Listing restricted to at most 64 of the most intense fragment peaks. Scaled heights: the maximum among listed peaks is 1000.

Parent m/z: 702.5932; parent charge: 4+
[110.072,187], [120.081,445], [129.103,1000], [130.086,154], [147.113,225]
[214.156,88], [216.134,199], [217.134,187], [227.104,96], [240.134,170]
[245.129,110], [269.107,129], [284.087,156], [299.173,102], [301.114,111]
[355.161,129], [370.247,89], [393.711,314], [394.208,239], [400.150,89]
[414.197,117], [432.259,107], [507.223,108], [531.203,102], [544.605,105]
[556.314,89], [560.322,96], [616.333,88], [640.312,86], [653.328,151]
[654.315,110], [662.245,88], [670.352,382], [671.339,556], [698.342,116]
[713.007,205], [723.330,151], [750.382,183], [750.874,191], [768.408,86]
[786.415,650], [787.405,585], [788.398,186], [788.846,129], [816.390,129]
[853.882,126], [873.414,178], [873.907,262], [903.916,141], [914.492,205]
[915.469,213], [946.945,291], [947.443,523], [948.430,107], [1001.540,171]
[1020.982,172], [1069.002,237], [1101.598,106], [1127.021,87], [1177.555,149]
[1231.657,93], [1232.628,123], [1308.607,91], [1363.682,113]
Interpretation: KQLGQ[Deamidated]DPFFDMHMMVSKPEQWVK (confidence 0.90); else KQ[Deamidated]LGQDPFFDMHMMVSKPEQWVK (confidence 0.05)
Localization is not certain.
Molecular formula: C127H191N31O35S3
Theoretical neutral mass: 2806.3281 Da
Mass error: +5.5 ppm
Intensity explained: 72%
Backbone bonds with an ion: 15 of 22
Precursor neutral mass: 2806.344 Da
Residues the ladder does not order: K1-L3, G4-Q5, P7-F8, M14-V15, P18-E19, W21-V22
What each peak is (first sequence):
mz,ion
110.072,immonium H
120.081,b2-H2O++
129.103,y1-H2O
130.086,y1-NH3
147.113,y1
216.134,internal-SK
217.134,internal-PF-CO
227.104,internal-PE
240.134,b2-NH3
245.129,internal-PF
269.107,internal-MH
299.173,internal-QLG
355.161,internal-PEQ
370.247,b3
393.711,y6++
400.150,internal-MHM
432.259,y3
507.223,internal-DPFF
531.203,internal-FDMH
556.314,b5
560.322,y4
616.333,y10++
640.312,internal-PEQWV
653.328,b6-H2O
654.315,b6-NH3
671.339,b6
698.342,parent-NH3++++
713.007,y17+++
723.330,b12++
750.382,y12++
768.408,y6-H2O
786.415,y6
788.846,b13++
873.414,y14++
903.916,b15++
914.492,y7
915.469,b8
946.945,y15++
947.443,y15++ isotope
1001.540,y8
1069.002,y17++
1177.555,b10
1231.657,y10
1308.607,b11

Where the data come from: The sample is from Homo sapiens. Enzyme used for proteolysis: trypsin. The fragmentation method was HCD.